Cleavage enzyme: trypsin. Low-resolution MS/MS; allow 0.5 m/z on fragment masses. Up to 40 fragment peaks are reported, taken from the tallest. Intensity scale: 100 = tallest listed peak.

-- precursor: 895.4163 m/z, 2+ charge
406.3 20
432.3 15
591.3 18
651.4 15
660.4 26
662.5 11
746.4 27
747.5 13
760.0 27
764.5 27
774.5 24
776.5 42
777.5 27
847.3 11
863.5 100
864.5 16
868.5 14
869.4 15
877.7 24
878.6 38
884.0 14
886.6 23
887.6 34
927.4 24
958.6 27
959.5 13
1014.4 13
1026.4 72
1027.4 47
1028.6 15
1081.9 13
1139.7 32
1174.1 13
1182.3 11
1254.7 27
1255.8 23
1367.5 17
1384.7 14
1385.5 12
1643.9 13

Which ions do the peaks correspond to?
| m/z | ion |
|---|---|
| 406.3 | y4 |
| 591.3 | y6 |
| 662.5 | y7 |
| 776.5 | y8 |
| 863.5 | y9 |
| 432.3 | y9^2 |
| 1026.4 | y10 |
| 1139.7 | y11 |
| 1254.7 | y12 |
| 760.0 | y14^2 |
| 651.4 | b6 |
| 764.5 | b7 |
| 927.4 | b8 |
| 1014.4 | b9 |
| 1384.7 | b13 |
| 1643.9 | b16 |
| 746.4 | b7-18 |
| 886.6 | parent-18^2 |
| 747.5 | b7-18 iso1 |
| 777.5 | y8 iso1 |
| 864.5 | y9 iso1 |
| 1027.4 | y10 iso1 |
| 1255.8 | y12 iso1 |

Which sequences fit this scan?
DGVTYDIYSNANASTAK
ID confidence: 99%